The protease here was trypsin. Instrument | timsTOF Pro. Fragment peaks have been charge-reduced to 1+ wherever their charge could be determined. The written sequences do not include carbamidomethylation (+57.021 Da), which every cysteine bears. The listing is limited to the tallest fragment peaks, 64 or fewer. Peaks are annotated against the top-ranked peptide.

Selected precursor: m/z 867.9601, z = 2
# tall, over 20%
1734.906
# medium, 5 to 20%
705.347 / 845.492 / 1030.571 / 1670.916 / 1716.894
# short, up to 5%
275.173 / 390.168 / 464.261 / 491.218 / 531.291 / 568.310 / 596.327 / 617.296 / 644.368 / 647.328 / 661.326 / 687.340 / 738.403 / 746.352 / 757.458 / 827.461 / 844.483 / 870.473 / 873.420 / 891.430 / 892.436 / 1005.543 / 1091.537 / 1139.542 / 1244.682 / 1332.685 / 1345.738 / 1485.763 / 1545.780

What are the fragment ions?
m/z 275.173: y2
m/z 390.168: b3
m/z 491.218: b4
m/z 531.291: y4
m/z 644.368: y5
m/z 687.340: b5-H2O
m/z 705.347: b5
m/z 757.458: y6
m/z 827.461: y7-NH3
m/z 844.483: y7
m/z 873.420: b6-H2O
m/z 891.430: b6
m/z 1030.571: y8
m/z 1091.537: b8
m/z 1244.682: y9
m/z 1332.685: b10
m/z 1345.738: y10
m/z 1734.906: prec

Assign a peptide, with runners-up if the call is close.
M(+15.99)LETK(+86.04)WSLLQQQK (prob. 90%)

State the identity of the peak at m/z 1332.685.
m/z 1332.685 is assigned as b10, that is, the first 10 residues (MLETKWSLLQ), charge 1+.

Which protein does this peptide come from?
Keratin, type II cytoskeletal 8 (Krt8, P11679), residues 124 to 136.